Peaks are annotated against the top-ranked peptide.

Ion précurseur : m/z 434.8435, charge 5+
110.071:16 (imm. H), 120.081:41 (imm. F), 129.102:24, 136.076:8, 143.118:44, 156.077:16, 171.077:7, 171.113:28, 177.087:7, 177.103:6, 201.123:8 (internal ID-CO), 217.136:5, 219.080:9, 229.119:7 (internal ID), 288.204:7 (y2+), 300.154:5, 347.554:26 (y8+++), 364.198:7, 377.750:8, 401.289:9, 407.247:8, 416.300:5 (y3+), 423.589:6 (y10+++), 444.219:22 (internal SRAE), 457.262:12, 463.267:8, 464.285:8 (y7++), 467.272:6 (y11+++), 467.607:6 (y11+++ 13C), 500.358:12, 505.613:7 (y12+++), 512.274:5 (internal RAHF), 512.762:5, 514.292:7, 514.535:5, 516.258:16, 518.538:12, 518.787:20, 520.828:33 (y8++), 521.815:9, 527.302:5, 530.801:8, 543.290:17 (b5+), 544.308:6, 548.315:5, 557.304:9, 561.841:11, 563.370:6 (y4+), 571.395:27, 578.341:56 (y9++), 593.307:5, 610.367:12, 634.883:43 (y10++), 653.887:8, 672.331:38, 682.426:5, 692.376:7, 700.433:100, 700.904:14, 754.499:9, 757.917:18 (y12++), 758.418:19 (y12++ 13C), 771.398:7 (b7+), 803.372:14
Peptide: VSRAEIDMLDIRAHFKRL
Estimated confidence: 0.99
PTMs: none
Chemical formula: C95H160N30O26S
Explained intensity: 39%
Bonds covered: 10 of 17
Source protein: Annexin A4 (ANXA4, P09525)
Location: 273-290
Organism: Homo sapiens
Neutral mass: 2169.181 Da

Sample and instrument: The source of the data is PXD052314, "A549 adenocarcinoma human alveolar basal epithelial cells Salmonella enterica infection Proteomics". The study covers Escherichia coli and Homo sapiens. Sample conditions: strain: A549; material: cells. Prep note: protease digestion skipped. Instrument = Orbitrap Exploris 480; fragmentation = HCD.